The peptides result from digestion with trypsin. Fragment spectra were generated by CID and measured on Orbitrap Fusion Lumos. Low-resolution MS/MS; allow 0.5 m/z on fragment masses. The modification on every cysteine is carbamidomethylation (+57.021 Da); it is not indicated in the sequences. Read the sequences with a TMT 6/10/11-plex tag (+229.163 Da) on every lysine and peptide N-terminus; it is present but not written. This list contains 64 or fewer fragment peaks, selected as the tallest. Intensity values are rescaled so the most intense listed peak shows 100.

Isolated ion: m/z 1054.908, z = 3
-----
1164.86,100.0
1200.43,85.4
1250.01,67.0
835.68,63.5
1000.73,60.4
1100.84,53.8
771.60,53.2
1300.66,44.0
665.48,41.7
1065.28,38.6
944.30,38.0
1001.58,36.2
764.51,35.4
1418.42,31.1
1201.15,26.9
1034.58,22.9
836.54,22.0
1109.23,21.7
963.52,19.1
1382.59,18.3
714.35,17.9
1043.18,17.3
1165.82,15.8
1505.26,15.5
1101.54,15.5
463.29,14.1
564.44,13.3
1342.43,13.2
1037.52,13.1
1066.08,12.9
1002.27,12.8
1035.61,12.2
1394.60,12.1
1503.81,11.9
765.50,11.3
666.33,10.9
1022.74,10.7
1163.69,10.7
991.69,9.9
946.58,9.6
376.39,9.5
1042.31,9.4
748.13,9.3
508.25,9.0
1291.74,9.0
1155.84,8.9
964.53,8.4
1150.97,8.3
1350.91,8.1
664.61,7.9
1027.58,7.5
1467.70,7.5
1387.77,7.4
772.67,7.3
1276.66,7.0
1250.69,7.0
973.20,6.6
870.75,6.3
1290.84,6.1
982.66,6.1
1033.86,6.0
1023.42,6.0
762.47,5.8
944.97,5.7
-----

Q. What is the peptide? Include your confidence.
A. VAPSKWEAVDESELEAQAVTTSK 0.99

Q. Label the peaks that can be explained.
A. 376.39: y1 | 463.29: y2 | 564.44: y3 | 664.61: b8++ | 665.48: y4 | 666.33: y4 13C | 714.35: b9++ | 764.51: y5 | 765.50: y5 13C | 771.60: b10++ | 835.68: y6 | 836.54: y6 13C | 870.75: b12-H2O++ | 944.30: b13++ | 944.97: y16-H2O++ | 946.58: y7-NH3 | 963.52: y7 | 964.53: y7 13C | 991.69: b14-H2O++ | 1000.73: b14++ | 1034.58: y8 | 1035.61: y8 13C | 1065.28: b15++ | 1100.84: b16++ | 1155.84: b17-H2O++ | 1163.69: y9 | 1164.86: b17++ | 1200.43: b18++ | 1250.01: b19++ | 1276.66: y10 | 1300.66: b20++ | 1350.91: b21++ | 1382.59: y21++ | 1387.77: y11-H2O | 1394.60: b22++